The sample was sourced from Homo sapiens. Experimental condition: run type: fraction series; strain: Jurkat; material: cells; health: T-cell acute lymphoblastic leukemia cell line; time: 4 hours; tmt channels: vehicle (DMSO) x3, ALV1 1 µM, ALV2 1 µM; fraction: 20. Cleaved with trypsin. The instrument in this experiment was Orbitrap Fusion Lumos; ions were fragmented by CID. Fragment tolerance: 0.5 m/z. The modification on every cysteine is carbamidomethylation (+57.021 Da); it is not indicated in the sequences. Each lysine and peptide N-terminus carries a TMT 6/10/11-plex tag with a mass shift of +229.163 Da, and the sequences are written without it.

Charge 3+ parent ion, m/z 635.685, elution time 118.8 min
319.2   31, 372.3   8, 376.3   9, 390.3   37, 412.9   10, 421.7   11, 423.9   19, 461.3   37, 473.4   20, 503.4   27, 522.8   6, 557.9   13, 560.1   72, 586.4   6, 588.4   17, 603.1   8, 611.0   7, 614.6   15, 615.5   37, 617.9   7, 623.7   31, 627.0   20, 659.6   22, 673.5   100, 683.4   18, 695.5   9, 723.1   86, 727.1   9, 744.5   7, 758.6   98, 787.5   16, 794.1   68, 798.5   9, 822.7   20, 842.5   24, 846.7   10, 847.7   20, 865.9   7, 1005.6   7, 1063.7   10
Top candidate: SGGPNTVYLQVVAAGSR 99%
Elemental formula: C80[13C]4H138N23[15N]O26
Share of listed intensity explained: 71%
Bonds covered: 10 of 16
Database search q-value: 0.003
Explained peaks: 319.2 [y3] | 390.3 [y4] | 461.3 [y5] | 659.6 [y7] | 787.5 [y8] | 1063.7 [y10] | 842.5 [b7] | 1005.6 [b8] | 503.4 [b8++] | 560.1 [b9++] | 623.7 [b10++] | 673.5 [b11++] | 723.1 [b12++] | 758.6 [b13++] | 794.1 [b14++] | 822.7 [b15++] | 865.9 [b16++] | 372.3 [y4-H2O or b6++]